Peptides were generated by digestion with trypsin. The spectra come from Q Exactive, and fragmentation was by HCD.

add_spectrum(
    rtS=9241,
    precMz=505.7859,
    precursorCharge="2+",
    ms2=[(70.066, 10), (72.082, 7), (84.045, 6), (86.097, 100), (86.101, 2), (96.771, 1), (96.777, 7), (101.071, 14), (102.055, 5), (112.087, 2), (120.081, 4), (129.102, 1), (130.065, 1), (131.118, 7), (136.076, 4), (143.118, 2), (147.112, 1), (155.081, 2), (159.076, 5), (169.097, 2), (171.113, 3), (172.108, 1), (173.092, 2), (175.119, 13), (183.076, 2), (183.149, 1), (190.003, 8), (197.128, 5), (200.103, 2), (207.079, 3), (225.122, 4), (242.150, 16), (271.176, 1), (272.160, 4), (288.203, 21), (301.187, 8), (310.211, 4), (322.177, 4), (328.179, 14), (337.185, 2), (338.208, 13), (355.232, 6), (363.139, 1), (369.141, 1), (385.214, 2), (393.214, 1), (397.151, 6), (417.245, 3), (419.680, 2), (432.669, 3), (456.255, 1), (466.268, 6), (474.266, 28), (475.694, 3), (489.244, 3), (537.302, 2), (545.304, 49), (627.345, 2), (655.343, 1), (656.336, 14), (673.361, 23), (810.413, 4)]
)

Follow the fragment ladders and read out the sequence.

Since the precursor at m/z 505.7859 has charge 2+, its neutral mass is 1009.557 Da.

The y-ion series, read from the C-terminus, with a start of 19.018 (water plus a proton):
y1 175.119: +156.101 = R
y2 288.203: +113.084 = L/I
y3 417.245: +129.042 = E
y4 474.266: +57.021 = G
y5 545.304: +71.038 = A
y6 673.361: +128.057 = Q
Gap from the last y ion to MH+: 337.20 = an unread stretch

b ions read from the N-terminal end; the starting point is a proton (1.007):
b 225.122: +224.115 = an unread stretch
b 338.208: +113.086 = L/I
b 466.268: +128.060 = Q
b 537.302: +71.034 = A

Together the steps give [224.115 Da]LQAGELR, with each open stretch written as its mass. Leu and Ile weigh the same, so both are written L.

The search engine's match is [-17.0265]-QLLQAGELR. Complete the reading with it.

224.115: [-17.0265]-QL, 224.116 by calculation
Its calculated mass is 1009.556 Da, and the precursor gives 1009.557.

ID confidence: 0.99
Identified fragments: 86.10 is imm(L/I), 545.30 is y5, 474.27 is y4, 673.36 is y6, 288.20 is y2, 242.15 is LQ internal, 328.18 is y6-H2O++, 101.07 is imm(Q), 656.34 is y6-NH3, 338.21 is b3, 175.12 is y1, 84.05 is a1, 355.23 is LLQ internal, 466.27 is b4, 197.13 is a2, 102.06 is imm(E), 225.12 is b2, 310.21 is a3, 417.25 is y3, 385.21 is y7-NH3++, 337.19 is y6++, 200.10 is QA internal, 112.09 is imm(R-NH3), 537.30 is b5, 271.18 is y2-NH3, 456.26 is y4-H2O, 172.11 is QA-CO internal